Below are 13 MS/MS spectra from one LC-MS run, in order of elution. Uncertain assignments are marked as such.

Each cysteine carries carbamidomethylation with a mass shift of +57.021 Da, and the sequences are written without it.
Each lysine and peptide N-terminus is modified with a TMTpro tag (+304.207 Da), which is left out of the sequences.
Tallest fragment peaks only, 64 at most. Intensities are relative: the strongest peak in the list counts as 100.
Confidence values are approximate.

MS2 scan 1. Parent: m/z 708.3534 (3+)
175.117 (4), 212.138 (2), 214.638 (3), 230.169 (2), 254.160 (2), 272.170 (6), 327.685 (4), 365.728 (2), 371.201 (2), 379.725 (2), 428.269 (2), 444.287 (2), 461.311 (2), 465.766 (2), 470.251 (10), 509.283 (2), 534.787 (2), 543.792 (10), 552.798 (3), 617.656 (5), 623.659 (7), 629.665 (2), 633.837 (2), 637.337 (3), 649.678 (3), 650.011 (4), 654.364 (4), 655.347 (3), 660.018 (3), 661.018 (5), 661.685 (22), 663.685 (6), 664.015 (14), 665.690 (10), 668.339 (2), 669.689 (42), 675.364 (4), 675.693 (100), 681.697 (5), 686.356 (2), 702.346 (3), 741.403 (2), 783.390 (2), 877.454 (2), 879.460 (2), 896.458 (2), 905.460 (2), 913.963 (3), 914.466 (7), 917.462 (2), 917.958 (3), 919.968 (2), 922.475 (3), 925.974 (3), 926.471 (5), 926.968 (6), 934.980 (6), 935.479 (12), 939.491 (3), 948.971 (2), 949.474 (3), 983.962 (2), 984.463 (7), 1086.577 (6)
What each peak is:
- y1+, 175.117
- y3++, 214.638
- y2-H2O+, 254.160
- y2+, 272.170
- y5++, 327.685
- y6++, 371.201
- b4++, 379.725
- y3+, 428.269
- b1+, 461.311
- b6++, 465.766
- y8++, 470.251
- b7++, 509.283
- b8-H3PO4++, 543.792
- y5-NH3+, 637.337
- y5+, 654.364
- prec-H3PO4+++, 675.693
- b11-H3PO4++, 686.356
- prec-H2O+++, 702.346
- b14-H3PO4++, 877.454
- y8-NH3+, 922.475
- b15-H3PO4++, 925.974
- b15-H3PO4++ 13C, 926.471
- b15-H3PO4++ 13C2, 926.968
- y8+, 939.491
- b8-H3PO4+, 1086.577
Peptide: RPAEATSS(+79.97)PTSPERPR
Est. probability: 0.98
Runners-up: nothing close
Precursor neutral mass: 2122.038 Da

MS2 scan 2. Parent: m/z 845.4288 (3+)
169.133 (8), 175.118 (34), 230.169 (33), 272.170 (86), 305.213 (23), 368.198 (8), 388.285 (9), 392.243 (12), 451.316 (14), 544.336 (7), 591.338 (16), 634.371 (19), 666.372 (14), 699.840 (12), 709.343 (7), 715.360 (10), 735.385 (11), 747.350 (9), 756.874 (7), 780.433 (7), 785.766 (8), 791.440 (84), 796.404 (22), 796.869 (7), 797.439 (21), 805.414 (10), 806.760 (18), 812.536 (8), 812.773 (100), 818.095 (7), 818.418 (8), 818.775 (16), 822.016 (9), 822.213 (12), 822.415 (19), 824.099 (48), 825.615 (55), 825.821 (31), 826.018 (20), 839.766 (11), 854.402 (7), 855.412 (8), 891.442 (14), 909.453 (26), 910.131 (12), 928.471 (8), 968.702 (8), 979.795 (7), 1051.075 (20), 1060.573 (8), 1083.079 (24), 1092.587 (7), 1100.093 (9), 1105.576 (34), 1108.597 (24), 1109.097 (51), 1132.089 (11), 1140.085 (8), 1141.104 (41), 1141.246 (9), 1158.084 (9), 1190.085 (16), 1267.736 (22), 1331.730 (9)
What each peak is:
- y1+, 175.118
- y2+, 272.170
- intact tag, 305.213
- b1+, 392.243
- b3+, 591.338
- y9-H3PO4++, 666.372
- y9++, 715.360
- b5+, 735.385
- prec-H3PO4+++, 812.773
- b6+, 822.415
- prec-CH4SO+++, 824.099
- b7-H2O+, 891.442
- b7+, 909.453
- b16-H3PO4++, 1083.079
- b9+, 1105.576
- y9-H3PO4+, 1331.730
Peptide: SAQGSSSPVPSM(+15.99)VQKS(+79.97)PR
Est. probability: 0.85
Runners-up: anything else - 0.15
Precursor neutral mass: 2533.265 Da

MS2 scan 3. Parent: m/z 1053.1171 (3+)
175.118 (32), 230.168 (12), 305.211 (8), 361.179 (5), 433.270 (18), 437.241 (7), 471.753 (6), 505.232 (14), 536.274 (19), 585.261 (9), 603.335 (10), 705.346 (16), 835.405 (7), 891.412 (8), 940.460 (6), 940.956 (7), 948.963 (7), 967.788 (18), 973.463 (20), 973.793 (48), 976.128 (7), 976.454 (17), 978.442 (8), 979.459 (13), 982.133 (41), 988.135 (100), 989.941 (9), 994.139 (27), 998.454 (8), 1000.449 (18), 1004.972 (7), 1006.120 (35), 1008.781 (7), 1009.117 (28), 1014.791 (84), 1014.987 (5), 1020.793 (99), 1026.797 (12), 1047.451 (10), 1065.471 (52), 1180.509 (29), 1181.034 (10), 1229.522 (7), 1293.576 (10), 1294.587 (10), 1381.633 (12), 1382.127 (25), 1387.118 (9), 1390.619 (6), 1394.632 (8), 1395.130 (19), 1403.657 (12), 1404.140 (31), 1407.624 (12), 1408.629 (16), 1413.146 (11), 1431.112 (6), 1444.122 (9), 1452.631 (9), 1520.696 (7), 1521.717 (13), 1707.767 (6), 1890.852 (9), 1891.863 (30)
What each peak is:
- y1+, 175.118
- intact tag, 305.211
- y3+, 361.179
- b1+, 433.270
- b5-H3PO4++, 437.241
- y5+, 505.232
- b7-H3PO4++, 585.261
- b3-H3PO4+, 603.335
- y7+, 705.346
- y9+, 891.412
- y10+, 978.442
- prec-NH3+++, 1047.451
- y11+, 1065.471
- y12+, 1180.509
- y13+, 1293.576
- y13+ 13C, 1294.587
- y14+, 1407.624
- y14+ 13C, 1408.629
- y15+, 1520.696
- y19+, 1890.852
Peptide: QTS(+79.97)NRS(+79.97)EPSGEINIDSSGETVGSGER
Est. probability: 0.75
Runners-up: QT(+79.97)SNRS(+79.97)EPSGEINIDSSGETVGSGER - 0.25
These differ only in where the modification sits.
Precursor neutral mass: 3156.329 Da

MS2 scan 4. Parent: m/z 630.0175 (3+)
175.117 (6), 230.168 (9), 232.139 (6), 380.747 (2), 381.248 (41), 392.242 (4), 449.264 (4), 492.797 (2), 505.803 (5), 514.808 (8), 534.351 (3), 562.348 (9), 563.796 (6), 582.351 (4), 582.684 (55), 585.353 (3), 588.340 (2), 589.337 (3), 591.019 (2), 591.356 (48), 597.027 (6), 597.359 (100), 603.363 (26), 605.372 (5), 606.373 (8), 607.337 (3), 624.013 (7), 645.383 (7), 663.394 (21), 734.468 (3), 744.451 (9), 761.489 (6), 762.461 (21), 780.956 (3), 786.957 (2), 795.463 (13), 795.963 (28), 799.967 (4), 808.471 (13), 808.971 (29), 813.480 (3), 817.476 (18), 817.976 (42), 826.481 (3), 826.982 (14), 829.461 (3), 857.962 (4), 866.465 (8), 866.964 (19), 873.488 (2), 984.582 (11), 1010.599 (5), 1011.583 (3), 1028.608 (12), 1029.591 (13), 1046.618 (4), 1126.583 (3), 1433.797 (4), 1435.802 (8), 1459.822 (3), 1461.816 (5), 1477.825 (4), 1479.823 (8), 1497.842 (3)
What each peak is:
- y1+, 175.117
- y2+, 232.139
- y4++, 381.248
- b1+, 392.242
- b2+, 449.264
- y7-H3PO4++, 514.808
- a3+, 534.351
- b3+, 562.348
- y7++, 563.796
- prec-H3PO4+++, 597.359
- prec-H2O+++, 624.013
- b4-H2O+, 645.383
- b4+, 663.394
- a5+, 734.468
- b5-H2O+, 744.451
- y4+, 761.489
- b5+, 762.461
- y7-H3PO4+, 1028.608
- b8-H3PO4+, 1029.591
- y7+, 1126.583
Peptide: SGLTVPTS(+79.97)PKGR
Est. probability: 0.90
Runners-up: SGLTVPT(+79.97)SPKGR - 0.10
These differ only in where the modification sits.
Precursor neutral mass: 1887.031 Da

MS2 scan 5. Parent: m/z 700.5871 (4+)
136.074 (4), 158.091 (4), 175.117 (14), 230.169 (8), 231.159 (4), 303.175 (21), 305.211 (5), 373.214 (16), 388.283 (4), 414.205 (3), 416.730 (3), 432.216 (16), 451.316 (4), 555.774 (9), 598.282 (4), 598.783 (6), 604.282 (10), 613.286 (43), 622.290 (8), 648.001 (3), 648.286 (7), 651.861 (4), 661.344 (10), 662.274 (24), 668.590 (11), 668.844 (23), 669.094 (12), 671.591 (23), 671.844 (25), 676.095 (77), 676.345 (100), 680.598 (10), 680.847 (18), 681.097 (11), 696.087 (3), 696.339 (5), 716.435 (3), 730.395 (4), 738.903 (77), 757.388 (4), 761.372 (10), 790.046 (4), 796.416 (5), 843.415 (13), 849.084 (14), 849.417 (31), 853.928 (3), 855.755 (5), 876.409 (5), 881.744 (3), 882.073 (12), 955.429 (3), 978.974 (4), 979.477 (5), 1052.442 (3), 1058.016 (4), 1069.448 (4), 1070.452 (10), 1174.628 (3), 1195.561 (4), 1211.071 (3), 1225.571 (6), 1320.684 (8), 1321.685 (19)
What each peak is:
- imm(Y), 136.074
- y1-NH3+, 158.091
- y1+, 175.117
- b1++, 231.159
- y2+, 303.175
- intact tag, 305.211
- b4-H3PO4++, 373.214
- y3-H2O+, 414.205
- b5-H3PO4++, 416.730
- y3+, 432.216
- b7-H3PO4++, 555.774
- b8-H3PO4++, 613.286
- y5+, 648.286
- b8++, 662.274
- prec-H3PO4++++, 676.095
- prec-H3PO4++++ 13C, 676.345
- prec-H2O++++, 696.087
- prec-H2O++++ 13C, 696.339
- int(PWK), 716.435
- y9-NH3++, 730.395
- y9++, 738.903
- y6+, 761.372
- b14+++, 790.046
- y10++, 796.416
- y11++, 853.928
- y13++, 978.974
- y13++ 13C, 979.477
- b8-H3PO4+, 1225.571
Peptide: RQSS(+79.97)SYDDPWKITDEQR
Est. probability: 0.70
Runners-up: RQS(+79.97)SSYDDPWKITDEQR - 0.25
These differ only in where the modification sits.
Precursor neutral mass: 2798.319 Da

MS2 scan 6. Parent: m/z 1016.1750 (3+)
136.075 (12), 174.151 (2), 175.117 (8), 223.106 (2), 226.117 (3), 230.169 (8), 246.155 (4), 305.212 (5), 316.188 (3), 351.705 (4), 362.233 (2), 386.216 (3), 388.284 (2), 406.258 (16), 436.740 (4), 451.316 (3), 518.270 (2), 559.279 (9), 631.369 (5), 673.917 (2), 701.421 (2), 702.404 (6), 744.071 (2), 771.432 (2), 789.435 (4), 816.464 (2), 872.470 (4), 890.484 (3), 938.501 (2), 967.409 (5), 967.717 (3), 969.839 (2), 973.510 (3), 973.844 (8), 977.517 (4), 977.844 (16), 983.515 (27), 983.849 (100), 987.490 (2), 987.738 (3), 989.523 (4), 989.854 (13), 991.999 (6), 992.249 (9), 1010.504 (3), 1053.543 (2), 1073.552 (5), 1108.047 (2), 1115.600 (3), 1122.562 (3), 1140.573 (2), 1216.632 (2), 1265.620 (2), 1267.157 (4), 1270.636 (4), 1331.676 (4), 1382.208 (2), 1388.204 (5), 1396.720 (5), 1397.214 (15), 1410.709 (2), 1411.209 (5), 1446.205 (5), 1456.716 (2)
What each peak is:
- y1+, 175.117
- intact tag, 305.212
- b6++, 673.917
- y6+, 701.421
- b9-H3PO4++, 816.464
- b11-H3PO4++, 938.501
- prec-H3PO4+++, 983.515
- b11++, 987.490
- prec-NH3+++, 1010.504
- y9+, 1073.552
Peptide: VQRPKEESS(+79.97)EDENEVSNILR
Est. probability: 0.55
Runners-up: VQRPKEES(+79.97)SEDENEVSNILR - 0.35
These differ only in where the modification sits.
Precursor neutral mass: 3045.503 Da

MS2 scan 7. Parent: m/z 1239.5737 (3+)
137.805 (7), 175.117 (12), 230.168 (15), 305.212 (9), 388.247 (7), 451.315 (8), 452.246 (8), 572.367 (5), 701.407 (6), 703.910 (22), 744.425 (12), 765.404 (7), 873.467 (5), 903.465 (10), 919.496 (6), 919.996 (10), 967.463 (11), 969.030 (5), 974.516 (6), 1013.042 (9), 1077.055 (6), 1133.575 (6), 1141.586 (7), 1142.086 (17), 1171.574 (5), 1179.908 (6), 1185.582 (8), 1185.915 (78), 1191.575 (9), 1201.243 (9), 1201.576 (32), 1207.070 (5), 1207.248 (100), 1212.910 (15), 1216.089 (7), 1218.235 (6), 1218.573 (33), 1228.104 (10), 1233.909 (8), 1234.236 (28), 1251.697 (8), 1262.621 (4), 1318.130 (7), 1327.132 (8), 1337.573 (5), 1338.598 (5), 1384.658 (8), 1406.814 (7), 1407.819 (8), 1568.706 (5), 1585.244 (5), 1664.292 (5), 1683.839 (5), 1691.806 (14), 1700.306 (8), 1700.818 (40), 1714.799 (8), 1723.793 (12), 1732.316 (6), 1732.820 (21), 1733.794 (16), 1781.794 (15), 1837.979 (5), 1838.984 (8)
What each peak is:
- y1+, 175.117
- intact tag, 305.212
- b1+, 452.246
- b3-CH4SO+, 572.367
- b4-CH4SO+, 701.407
- y9++, 703.910
- y6+, 744.425
- b4+, 765.404
- y7+, 873.467
- b6-CH4SO+, 903.465
- y13++, 919.496
- y13++ 13C, 919.996
- b6+, 967.463
- y14++, 969.030
- y8+, 974.516
- y16++, 1077.055
- y17++, 1141.586
- y17++ 13C, 1142.086
- prec-CH4SO+++, 1218.235
- prec-NH3+++, 1233.909
- prec-NH3+++ 13C, 1234.236
- b10-H3PO4+, 1337.573
- y9+, 1406.814
- y9+ 13C, 1407.819
- y13+, 1837.979
- y13+ 13C, 1838.984
Peptide: M(+15.99)LAESDES(+79.97)GDEESVSQTDKTELQNTLR
Est. probability: 0.75
Runners-up: M(+15.99)LAES(+79.97)DESGDEESVSQTDKTELQNTLR - 0.15
These differ only in where the modification sits.
Precursor neutral mass: 3715.699 Da

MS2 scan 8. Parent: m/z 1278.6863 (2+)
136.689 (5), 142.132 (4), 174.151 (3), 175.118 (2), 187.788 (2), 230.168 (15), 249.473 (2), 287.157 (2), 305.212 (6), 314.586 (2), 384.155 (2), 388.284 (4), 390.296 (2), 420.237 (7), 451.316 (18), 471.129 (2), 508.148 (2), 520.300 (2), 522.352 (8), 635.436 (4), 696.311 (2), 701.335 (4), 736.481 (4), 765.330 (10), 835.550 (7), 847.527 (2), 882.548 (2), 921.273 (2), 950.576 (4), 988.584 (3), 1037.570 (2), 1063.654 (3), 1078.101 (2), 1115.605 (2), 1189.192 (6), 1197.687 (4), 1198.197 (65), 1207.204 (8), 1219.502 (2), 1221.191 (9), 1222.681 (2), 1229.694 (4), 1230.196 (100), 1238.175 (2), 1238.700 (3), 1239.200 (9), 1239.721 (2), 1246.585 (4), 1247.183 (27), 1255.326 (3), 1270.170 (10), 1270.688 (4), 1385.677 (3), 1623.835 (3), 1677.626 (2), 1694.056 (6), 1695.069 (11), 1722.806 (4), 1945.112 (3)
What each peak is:
- intact tag, 305.212
- b1+, 420.237
- y1+, 451.316
- y2+, 522.352
- y3+, 635.436
- b3+, 696.311
- y4+, 736.481
- b4-H3PO4+, 765.330
- y5+, 835.550
- y10++, 847.527
- y6+, 950.576
- y7+, 1063.654
- prec-H3PO4++, 1229.694
- prec-NH3++, 1270.170
- b9-H3PO4+, 1623.835
- y10+, 1694.056
- y10+ 13C, 1695.069
Peptide: DM(+15.99)ES(+79.97)PTKLDVTLAK
Est. probability: 0.99
Runners-up: nothing close
Precursor neutral mass: 2555.358 Da

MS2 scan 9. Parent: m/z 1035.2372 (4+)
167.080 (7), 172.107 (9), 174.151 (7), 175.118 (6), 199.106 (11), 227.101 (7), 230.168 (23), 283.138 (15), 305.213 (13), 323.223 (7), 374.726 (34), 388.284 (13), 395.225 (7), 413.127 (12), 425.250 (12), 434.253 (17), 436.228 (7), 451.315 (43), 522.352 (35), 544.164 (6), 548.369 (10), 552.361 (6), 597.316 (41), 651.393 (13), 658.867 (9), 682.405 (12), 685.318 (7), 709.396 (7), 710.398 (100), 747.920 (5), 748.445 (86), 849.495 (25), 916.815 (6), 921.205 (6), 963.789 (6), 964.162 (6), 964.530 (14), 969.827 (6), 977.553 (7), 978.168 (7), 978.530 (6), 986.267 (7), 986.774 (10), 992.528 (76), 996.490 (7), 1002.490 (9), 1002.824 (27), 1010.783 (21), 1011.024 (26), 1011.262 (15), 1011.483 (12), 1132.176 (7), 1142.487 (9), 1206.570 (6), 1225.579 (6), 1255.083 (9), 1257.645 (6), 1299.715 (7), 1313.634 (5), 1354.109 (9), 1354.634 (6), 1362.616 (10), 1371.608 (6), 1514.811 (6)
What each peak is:
- int(PT), 199.106
- int(EP), 227.101
- int(PGQ), 283.138
- intact tag, 305.213
- y4++, 374.726
- int(PPLS), 395.225
- y5++, 425.250
- b1+, 434.253
- y1+, 451.315
- y2+, 522.352
- b2+, 597.316
- y3+, 651.393
- y10++, 658.867
- a3+, 682.405
- int(PTRNSE), 685.318
- b3+, 710.398
- y4+, 748.445
- y5+, 849.495
- a6+, 964.530
- y6+, 978.530
- b6+, 992.528
- b9+, 1299.715
- b22-H3PO4++, 1362.616
- b11+, 1514.811
Peptide: EYIPGQPPLSQSSDS(+79.97)S(+79.97)PTRNSEPAGLETPEAK
Est. probability: 0.15
Runners-up: EYIPGQPPLSQSSDSS(+79.97)PTRNS(+79.97)EPAGLETPEAK - 0.10; EYIPGQPPLSQSS(+79.97)DSS(+79.97)PTRNSEPAGLETPEAK - 0.10; EYIPGQPPLSQS(+79.97)SDSS(+79.97)PTRNSEPAGLETPEAK - 0.10; anything else - 0.55
These differ only in where the modification sits.
Precursor neutral mass: 4136.920 Da

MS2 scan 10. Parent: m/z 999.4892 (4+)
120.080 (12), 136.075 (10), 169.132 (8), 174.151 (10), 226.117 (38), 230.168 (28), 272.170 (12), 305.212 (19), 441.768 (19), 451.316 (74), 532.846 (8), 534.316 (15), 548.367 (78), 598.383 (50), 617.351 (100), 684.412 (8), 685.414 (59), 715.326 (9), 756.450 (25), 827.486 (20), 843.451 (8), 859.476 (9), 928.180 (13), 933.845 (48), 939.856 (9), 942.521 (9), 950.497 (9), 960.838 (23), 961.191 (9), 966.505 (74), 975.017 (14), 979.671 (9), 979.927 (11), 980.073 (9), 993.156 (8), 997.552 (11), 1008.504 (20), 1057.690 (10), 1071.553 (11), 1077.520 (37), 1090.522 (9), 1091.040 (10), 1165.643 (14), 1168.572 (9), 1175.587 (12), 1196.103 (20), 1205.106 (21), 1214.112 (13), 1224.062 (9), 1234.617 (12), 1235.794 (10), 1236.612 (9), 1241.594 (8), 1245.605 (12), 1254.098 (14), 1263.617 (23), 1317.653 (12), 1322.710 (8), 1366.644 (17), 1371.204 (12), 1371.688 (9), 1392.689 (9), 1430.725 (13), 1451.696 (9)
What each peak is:
- imm(F), 120.080
- imm(Y), 136.075
- int(PQ), 226.117
- intact tag, 305.212
- y1+, 451.316
- b2+, 534.316
- y2+, 598.383
- b3-H3PO4+, 617.351
- y3+, 685.414
- b3+, 715.326
- y4+, 756.450
- y5+, 827.486
- y6+, 942.521
- b7-H3PO4+, 997.552
- b6+, 1008.504
- y7+, 1071.553
- b7-H2O+, 1077.520
- y16++, 1090.522
- b9-H3PO4+, 1165.643
- y19-H3PO4++, 1205.106
- y8+, 1234.617
- b9-H2O+, 1245.605
- y19++, 1254.098
- b9+, 1263.617
- y21-H3PO4++, 1317.653
- y21++, 1366.644
- y10+, 1430.725
Peptide: TQT(+79.97)PPVSPAPQPTEERLPSS(+79.97)PVYEDAASFK
Est. probability: 0.75
Runners-up: TQT(+79.97)PPVSPAPQPTEERLPS(+79.97)SPVYEDAASFK - 0.20
These differ only in where the modification sits.
Precursor neutral mass: 3993.928 Da

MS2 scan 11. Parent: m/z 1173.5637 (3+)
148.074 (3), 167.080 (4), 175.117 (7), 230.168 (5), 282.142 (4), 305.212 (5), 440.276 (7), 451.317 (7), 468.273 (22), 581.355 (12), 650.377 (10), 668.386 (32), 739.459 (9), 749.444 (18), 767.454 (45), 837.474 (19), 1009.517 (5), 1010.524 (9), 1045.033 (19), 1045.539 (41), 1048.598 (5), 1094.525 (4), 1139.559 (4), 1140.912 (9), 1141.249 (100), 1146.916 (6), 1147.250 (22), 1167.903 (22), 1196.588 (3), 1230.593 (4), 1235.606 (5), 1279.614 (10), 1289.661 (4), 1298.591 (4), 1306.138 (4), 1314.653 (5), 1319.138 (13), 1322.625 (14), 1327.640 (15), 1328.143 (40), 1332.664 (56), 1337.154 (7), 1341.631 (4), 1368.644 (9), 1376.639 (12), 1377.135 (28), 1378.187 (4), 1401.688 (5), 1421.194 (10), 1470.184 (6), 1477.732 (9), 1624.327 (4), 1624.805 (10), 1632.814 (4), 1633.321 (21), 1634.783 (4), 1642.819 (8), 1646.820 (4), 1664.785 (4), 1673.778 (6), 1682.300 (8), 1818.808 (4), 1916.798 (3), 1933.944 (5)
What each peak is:
- y1+, 175.117
- int(PPS), 282.142
- intact tag, 305.212
- a1+, 440.276
- b1+, 468.273
- b2+, 581.355
- b3-H2O+, 650.377
- b3+, 668.386
- a4+, 739.459
- b4-H2O+, 749.444
- b4+, 767.454
- y7+, 837.474
- y9+, 1009.517
- b16++, 1010.524
- b17-H3PO4++, 1045.033
- b17-H3PO4++ 13C, 1045.539
- b7+, 1048.598
- prec-H3PO4+++, 1140.912
- prec-NH3+++, 1167.903
- y23-H3PO4++, 1230.593
- y11+, 1235.606
- y12-H2O+, 1314.653
- y25-H3PO4++, 1327.640
- y25-H3PO4++ 13C, 1328.143
- y12+, 1332.664
- b22++, 1341.631
- y25++, 1376.639
- y25++ 13C, 1377.135
- y13-H3PO4+, 1401.688
Peptide: YLSVPPSPNISTSESRS(+79.97)PPEGDTTLFLSR
Est. probability: 0.90
Runners-up: nothing close
Precursor neutral mass: 3517.669 Da

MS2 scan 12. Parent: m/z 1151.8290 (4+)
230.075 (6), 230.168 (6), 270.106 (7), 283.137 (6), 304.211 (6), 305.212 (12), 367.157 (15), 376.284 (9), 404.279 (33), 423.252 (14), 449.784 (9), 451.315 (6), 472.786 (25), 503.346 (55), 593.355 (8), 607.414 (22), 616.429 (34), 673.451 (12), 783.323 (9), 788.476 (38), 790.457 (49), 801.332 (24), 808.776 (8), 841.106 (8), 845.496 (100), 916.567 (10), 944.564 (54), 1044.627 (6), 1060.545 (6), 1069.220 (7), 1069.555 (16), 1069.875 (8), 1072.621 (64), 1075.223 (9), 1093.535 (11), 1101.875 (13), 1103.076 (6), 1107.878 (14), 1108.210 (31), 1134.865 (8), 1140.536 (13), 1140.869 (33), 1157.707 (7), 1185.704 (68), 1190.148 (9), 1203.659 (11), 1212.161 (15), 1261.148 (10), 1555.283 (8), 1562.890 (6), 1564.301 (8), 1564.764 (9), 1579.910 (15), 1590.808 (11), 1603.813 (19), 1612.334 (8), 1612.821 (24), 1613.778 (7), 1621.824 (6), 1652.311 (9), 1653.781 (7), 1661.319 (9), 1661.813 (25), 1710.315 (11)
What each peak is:
- int(GDG), 230.075
- int(PGD), 270.106
- y2++, 304.211
- intact tag, 305.212
- int(PPGD), 367.157
- a1+, 376.284
- b1+, 404.279
- y1+, 451.315
- b2+, 503.346
- y2+, 607.414
- b3+, 616.429
- b4+, 673.451
- b5+, 788.476
- y11++, 790.457
- y20+++, 841.106
- b6+, 845.496
- a7+, 916.567
- b7+, 944.564
- a8+, 1044.627
- b8+, 1072.621
- y28+++, 1140.536
- y28+++ 13C, 1140.869
- a9+, 1157.707
- b9+, 1185.704
- y20-H3PO4++, 1212.161
- y20++, 1261.148
- y11-NH3+, 1562.890
- y11+, 1579.910
- y28-H3PO4++, 1661.319
- y28-H3PO4++ 13C, 1661.813
Peptide: VVLGDGVQLPPGDYSTT(+79.97)PGGTLFSTT(+79.97)PGGTRIIYDRK
Est. probability: 0.30
Runners-up: VVLGDGVQLPPGDYSTT(+79.97)PGGTLFS(+79.97)TTPGGTRIIYDRK - 0.15; VVLGDGVQLPPGDYS(+79.97)TTPGGTLFSTT(+79.97)PGGTRIIYDRK - 0.10; VVLGDGVQLPPGDYSTT(+79.97)PGGT(+79.97)LFSTTPGGTRIIYDRK - 0.05; anything else - 0.40
These differ only in where the modification sits.
Precursor neutral mass: 4603.287 Da

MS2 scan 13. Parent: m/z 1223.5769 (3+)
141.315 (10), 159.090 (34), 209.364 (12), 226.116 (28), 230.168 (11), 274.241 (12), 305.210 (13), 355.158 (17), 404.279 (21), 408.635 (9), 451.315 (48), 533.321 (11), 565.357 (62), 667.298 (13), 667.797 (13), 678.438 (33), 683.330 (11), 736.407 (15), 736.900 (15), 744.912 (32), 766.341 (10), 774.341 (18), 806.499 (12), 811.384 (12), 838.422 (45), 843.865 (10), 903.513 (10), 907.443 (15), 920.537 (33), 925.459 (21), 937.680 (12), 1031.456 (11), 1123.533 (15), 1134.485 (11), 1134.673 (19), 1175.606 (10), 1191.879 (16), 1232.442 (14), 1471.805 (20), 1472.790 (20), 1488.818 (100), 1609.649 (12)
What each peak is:
- imm(W), 159.090
- int(PQ), 226.116
- intact tag, 305.210
- int(PQE), 355.158
- b1+, 404.279
- y1+, 451.315
- b2+, 533.321
- y2+, 565.357
- y3+, 678.438
- int(PQETLN), 683.330
- y10-NH3++, 736.407
- y10++, 744.912
- y4+, 806.499
- b5+, 838.422
- y5-NH3+, 903.513
- b6-H2O+, 907.443
- y5+, 920.537
- b6+, 925.459
- y7+, 1134.673
- y10-NH3+, 1471.805
- y10+, 1488.818
Peptide: VEM(+15.99)GTSS(+79.97)QNDVDMSWIPQETLNQINK
Est. probability: 0.50
Runners-up: VEM(+15.99)GTSSQNDVDMS(+79.97)WIPQETLNQINK - 0.30; VEM(+15.99)GTS(+79.97)SQNDVDMSWIPQETLNQINK - 0.05
These differ only in where the modification sits.
Precursor neutral mass: 3667.709 Da

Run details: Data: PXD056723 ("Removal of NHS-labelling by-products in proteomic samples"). Species listed for the study: Homo sapiens and Bos taurus. Sample details: strain: Expi293; material: cell line tryptic peptides; treatment: pooled quench conditions; extract: phosphopeptide enriched (Zr IMAC); pooled channels: Tris, hydroxylamine, methylamine quench. The enzyme used for digestion was trypsin. Instrument: Orbitrap Ascend (fragmentation by HCD).